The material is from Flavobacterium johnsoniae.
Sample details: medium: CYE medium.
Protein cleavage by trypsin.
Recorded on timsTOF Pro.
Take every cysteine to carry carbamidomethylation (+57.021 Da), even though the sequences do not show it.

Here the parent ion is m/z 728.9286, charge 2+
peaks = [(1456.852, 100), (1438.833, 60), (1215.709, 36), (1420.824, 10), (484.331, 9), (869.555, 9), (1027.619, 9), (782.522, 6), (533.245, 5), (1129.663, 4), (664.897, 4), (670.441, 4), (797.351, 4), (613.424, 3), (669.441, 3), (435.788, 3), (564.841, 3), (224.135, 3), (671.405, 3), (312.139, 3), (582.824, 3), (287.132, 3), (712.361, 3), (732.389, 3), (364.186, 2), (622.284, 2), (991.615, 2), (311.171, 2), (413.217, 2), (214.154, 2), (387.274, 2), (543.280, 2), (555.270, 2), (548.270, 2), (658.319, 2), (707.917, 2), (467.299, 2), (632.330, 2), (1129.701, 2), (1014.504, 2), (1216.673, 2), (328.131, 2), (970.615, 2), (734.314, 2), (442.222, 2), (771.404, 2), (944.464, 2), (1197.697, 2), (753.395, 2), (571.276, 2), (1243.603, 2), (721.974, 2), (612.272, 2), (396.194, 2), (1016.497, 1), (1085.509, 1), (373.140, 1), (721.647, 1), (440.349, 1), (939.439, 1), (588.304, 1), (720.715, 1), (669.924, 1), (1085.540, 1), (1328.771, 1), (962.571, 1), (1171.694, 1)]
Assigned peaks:
214.15 → a2
224.14 → b2-H2O
311.17 → b3-H2O
387.27 → y3
467.30 → y4-NH3
484.33 → y4
564.84 → y11^2+
571.28 → b6-NH3
588.30 → b6
664.90 → y13^2+
669.44 → y6
782.52 → y7
869.56 → y8
970.62 → y9
1027.62 → y10
1197.70 → y12-H2O
1215.71 → y12
1328.77 → y13
1456.85 → precursor
Candidate sequences:
- QISTGTSIGKPVIR, probability 99%
Modifications: none
Formula: C63H113N19O20
Mass error: +1.2 ppm
Bonds covered: 10 of 13
Observed mass: 1455.843 Da
Specificity: one end was not made by the enzyme
Order taken from the database: G9-K10, V12-R14